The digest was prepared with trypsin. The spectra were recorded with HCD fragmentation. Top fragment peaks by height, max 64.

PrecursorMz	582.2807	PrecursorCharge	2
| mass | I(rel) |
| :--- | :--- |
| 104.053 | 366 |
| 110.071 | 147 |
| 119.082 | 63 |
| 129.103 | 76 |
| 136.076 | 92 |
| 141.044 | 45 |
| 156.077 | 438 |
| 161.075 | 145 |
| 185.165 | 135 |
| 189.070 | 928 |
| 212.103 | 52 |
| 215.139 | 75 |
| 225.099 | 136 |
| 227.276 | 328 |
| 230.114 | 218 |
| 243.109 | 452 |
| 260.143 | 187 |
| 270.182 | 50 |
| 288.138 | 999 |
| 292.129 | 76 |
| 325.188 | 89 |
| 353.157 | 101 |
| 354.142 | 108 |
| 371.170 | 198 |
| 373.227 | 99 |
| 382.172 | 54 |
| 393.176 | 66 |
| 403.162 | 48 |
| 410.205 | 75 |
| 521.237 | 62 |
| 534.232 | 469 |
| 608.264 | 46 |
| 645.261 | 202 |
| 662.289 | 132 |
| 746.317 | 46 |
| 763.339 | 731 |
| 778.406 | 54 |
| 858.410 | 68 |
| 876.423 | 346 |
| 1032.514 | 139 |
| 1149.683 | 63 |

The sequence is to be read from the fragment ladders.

Precursor neutral mass is 1162.547 Da (m/z 582.2807, charge state 2+).

y ladder from the C-terminus, baseline water + proton = 19.018:
y1 156.077: +137.059 = H
y2 243.109: +87.032 = S
y3 371.170: +128.061 = Q
y4 534.232: +163.062 = Y
y5 662.289: +128.057 = Q
y6 763.339: +101.050 = T
y7 876.423: +113.084 = L/I
y? 1032.514: +156.091 = a gap that fits R, or G + V (order open)
End of the y ladder to MH+: 131.04 = M

b series, reading in from the N-terminus, initial value a proton (1.007):
b2 189.070: +188.063 = a gap that fits G + M, or S + T (order open)
b3 288.138: +99.068 = V

Given the precursor mass, the b ion at 189.070 and the y ion at 1032.514 break bonds that are 57.02 apart: G

Match: MGVITQYQSH, calculated mass 1162.544 Da. These steps cannot tell L from I.

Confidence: almost certain
What each peak is: 104.053 imm. M | 110.071 imm. H | 136.076 imm. Y | 156.077 y(1)+ | 161.075 a(2)+ | 189.070 b(2)+ | 212.103 int. TQ-H2O | 215.139 int. IT | 225.099 y(2)-H2O+ | 230.114 int. TQ | 243.109 y(2)+ | 260.143 a(3)+ | 270.182 int. GVI | 288.138 b(3)+ | 292.129 int. QY | 353.157 y(3)-H2O+ | 354.142 y(3)-NH3+ | 371.170 y(3)+ | 382.172 y(6)++ | 393.176 int. TQY | 521.237 int. TQYQ | 534.232 y(4)+ | 645.261 y(5)-NH3+ | 662.289 y(5)+ | 746.317 y(6)-NH3+ | 763.339 y(6)+ | 858.410 y(7)-H2O+ | 876.423 y(7)+ | 1032.514 y(9)+